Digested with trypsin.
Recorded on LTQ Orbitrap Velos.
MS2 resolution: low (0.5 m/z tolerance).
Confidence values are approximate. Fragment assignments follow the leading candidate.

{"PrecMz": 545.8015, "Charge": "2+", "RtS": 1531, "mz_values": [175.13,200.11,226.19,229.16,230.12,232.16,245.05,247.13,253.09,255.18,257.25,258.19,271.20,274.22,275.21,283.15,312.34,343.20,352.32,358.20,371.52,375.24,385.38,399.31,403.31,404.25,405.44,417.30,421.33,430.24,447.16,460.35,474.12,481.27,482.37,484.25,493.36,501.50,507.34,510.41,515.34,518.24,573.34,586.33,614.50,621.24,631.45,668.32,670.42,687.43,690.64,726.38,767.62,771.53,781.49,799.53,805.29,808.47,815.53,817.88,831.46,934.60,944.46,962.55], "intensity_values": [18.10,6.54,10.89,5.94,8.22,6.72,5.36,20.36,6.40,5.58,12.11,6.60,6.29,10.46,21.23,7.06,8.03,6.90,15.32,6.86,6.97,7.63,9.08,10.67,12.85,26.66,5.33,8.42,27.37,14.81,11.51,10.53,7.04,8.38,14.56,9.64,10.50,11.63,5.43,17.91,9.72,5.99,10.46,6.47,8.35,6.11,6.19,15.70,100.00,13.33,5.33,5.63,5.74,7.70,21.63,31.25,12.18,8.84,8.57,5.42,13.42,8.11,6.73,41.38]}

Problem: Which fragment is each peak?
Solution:
y4	460.35
y5 +L	573.34
y6 +P	670.42
y7 +E	799.53
y8 +Y	962.55
b3 +KYE	421.33
b4 +P	518.24
b5 +L	631.45
y2-H2O	257.25
y3-H2O	385.38
y7-H2O	781.49
b2-H2O	274.22
b3-NH3	404.25
y2 or b2-NH3	275.21
y3 or b3-H2O	403.31
b3-NH3 iso1	405.44

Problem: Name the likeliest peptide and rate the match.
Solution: KYEPLGQQK (confident)

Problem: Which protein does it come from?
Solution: Acyl-CoA binding protein, putative (LDBPK_342430, A0A3Q8II94), residues 61 to 69.

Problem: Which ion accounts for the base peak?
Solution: At m/z 670.42: y6, corresponding to the last 6 residues (PLGQQK), charge 1+.